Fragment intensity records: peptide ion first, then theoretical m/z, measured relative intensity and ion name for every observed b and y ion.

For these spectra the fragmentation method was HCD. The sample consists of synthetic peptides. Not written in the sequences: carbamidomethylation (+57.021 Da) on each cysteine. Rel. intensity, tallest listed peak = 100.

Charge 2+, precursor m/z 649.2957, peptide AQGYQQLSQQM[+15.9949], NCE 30
166.053, 100 = y1
200.103, 53 = b2
257.124, 44 = b3
294.112, 83 = y2
420.188, 23 = b4
422.170, 15 = y3
509.202, 42 = y4
548.246, 18 = b5
676.305, 26 = b6
789.389, 31 = b7

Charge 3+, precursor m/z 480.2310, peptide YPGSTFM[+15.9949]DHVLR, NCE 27
175.119, 11 = y1
261.123, 11 = b2
262.669, 6 = y4 2+
288.203, 11 = y2
387.271, 11 = y3
393.700, 3 = y6 2+
467.234, 14 = y7 2+
517.758, 14 = y8 2+
524.330, 11 = y4
561.274, 20 = y9 2+
589.785, 100 = y10 2+
638.311, 91 = y11 2+
639.357, 11 = y5
786.393, 9 = y6
933.461, 6 = y7

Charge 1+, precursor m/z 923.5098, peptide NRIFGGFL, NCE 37
271.151, 100 = b2
279.170, 22 = y2
384.235, 22 = b3
531.304, 9 = b4
540.282, 9 = y5
645.347, 12 = b6
809.467, 19 = y7